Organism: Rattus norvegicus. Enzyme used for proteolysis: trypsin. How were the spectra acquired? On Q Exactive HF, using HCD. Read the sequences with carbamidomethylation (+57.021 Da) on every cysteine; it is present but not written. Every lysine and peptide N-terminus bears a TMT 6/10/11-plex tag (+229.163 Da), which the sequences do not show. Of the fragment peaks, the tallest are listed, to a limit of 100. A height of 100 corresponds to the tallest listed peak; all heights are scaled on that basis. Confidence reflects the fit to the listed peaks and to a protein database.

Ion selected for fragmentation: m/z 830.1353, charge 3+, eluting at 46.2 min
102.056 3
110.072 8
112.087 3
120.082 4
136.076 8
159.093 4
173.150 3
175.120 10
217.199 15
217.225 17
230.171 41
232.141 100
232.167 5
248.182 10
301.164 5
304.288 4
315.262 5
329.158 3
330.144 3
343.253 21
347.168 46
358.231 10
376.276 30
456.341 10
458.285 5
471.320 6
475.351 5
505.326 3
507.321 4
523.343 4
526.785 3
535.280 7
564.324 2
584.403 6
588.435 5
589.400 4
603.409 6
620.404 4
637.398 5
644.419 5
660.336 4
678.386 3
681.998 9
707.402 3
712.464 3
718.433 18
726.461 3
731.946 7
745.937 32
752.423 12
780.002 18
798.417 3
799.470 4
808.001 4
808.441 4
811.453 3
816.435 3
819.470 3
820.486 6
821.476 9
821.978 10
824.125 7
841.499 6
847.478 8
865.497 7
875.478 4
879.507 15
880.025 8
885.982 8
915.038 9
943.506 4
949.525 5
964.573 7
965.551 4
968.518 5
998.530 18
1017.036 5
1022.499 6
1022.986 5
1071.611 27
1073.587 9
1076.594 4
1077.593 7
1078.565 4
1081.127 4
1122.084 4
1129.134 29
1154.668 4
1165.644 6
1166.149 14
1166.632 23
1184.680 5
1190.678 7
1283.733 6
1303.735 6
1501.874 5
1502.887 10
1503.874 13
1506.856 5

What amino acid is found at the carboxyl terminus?
Arginine, symbol R.

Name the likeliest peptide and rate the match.
LLFDETQGKPAVAVVDN(+0.98)GR
Probability correct: 99%
Alternatives: none

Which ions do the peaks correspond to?
immonium E (102.056) | immonium R-NH3 (112.087) | immonium F (120.082) | y1 (175.120) | intact tag (230.171) | y2 (232.141) | a1 (315.262) | y3-H2O (329.158) | y3-NH3 (330.144) | b1 (343.253) | y3 (347.168) | b2 (456.341) | b3 (603.409) | y6 (660.336) | b4 (718.433) | b9^2 (745.937) | b11-NH3^2 (821.476) | b11-NH3^2 isotope (821.978) | prec-H2O^3 (824.125) | b5 (847.478) | b12^2 (879.507) | y15^2 (885.982) | b13^2 (915.038) | y16^2 (943.506) | b14^2 (964.573) | y10 (998.530) | y17^2 (1017.036) | b16^2 (1071.611) | y18^2 (1073.587) | b7 (1076.594) | b17^2 (1129.134)

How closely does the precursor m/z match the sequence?
From the calculated m/z, 830.1319, an error of +4.1 ppm follows.

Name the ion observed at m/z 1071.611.
The annotation at m/z 1071.611 is b16^2, which stands for the first 16 residues (LLFDETQGKPAVAVVD), charge 2+.